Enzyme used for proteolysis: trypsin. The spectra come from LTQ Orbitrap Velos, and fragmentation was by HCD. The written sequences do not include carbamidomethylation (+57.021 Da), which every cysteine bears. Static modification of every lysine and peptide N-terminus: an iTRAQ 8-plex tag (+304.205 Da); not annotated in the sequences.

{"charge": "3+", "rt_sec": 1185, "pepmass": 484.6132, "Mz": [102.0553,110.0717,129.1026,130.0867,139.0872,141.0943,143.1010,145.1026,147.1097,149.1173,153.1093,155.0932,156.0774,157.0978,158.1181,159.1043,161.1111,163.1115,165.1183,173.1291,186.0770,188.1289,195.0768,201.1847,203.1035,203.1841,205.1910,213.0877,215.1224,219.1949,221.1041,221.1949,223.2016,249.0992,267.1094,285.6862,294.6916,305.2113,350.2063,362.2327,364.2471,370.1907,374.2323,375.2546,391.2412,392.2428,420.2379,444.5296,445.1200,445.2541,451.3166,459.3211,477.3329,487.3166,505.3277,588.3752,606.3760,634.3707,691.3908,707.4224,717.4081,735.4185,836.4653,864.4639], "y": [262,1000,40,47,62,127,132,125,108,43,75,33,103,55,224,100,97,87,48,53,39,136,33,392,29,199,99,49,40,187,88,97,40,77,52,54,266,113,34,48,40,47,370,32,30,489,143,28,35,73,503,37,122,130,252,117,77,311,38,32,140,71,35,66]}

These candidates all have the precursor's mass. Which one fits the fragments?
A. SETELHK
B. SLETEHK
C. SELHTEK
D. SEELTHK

Best fit: B

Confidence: very high, 99%
Fragment ions: 102.0553 = immonium E; 110.0717 = immonium H; 249.0992 = int(EH-H2O); 267.1094 = int(EH); 294.6916 = y_2++; 305.2113 = cleaved tag; 350.2063 = y_3-H2O++; 364.2471 = a_1; 392.2428 = b_1; 451.3166 = y_1; 477.3329 = a_2; 487.3166 = b_2-H2O; 505.3277 = b_2; 588.3752 = y_2; 606.3760 = a_3; 634.3707 = b_3; 707.4224 = a_4; 735.4185 = b_4; 836.4653 = a_5; 864.4639 = b_5